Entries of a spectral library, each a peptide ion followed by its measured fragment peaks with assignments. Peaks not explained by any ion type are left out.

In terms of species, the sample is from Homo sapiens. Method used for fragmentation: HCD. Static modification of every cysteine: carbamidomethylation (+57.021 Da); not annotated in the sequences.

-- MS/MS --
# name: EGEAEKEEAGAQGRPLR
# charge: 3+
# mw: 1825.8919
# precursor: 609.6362
# m/z  INTENSITY [%]  ion
169.061  11  b2-H2O
175.118  16  y1
187.071  7  b2
201.087  13  int. EA
258.108  2  int. GEA
298.102  30  b3-H2O
316.113  8  b3
369.140  17  b4-H2O
385.255  16  y3
427.751  13  y8++
463.269  33  y9++
504.600  14  y14+++
518.783  3  y10-H2O++
527.789  42  y10++
566.624  19  y16+++
581.355  13  y5-NH3
583.304  12  y11-H2O++
592.311  61  y11++
603.633  100  p-H2O+++
647.848  4  y12-NH3++
656.358  62  y12++
709.407  3  y6-NH3
711.870  10  y13-H2O++
712.375  10  y13-H2O++ 13C
720.879  32  y13++
755.321  3  b7-H2O
756.401  21  y14++
820.915  3  y15++
837.463  3  y8-NH3
Probability correct: 0.99

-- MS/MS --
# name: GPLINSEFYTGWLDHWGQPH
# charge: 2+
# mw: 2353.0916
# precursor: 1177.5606
# m/z  INTENSITY [%]  ion
110.072  47  H immonium
120.082  12  F immonium
127.088  40  a2
136.077  9  Y immonium
155.082  53  b2
156.078  44  y1
159.093  15  W immonium
183.150  26  int. PL-CO
202.084  10  int. NS
211.145  16  int. PL
235.120  100  y2-H2O
240.172  20  a3
244.110  6  int. GW
250.156  9  b3-H2O
253.095  14  int. DH
253.131  67  y2
268.167  53  b3
296.154  5  int. HW-CO
313.116  5  int. NSE-H2O
324.148  15  int. HW
331.126  7  int. NSE
353.257  22  a4
364.161  10  y3-NH3
366.182  7  int. LDH
381.252  6  b4
438.213  14  y4
478.270  6  b5-NH3
509.229  21  int. HWGQ
624.293  20  y5
694.348  5  b7-NH3
761.352  31  y6
876.378  8  y7
989.462  6  y8
1232.567  7  y10
1333.614  7  y11
Probability correct: 0.99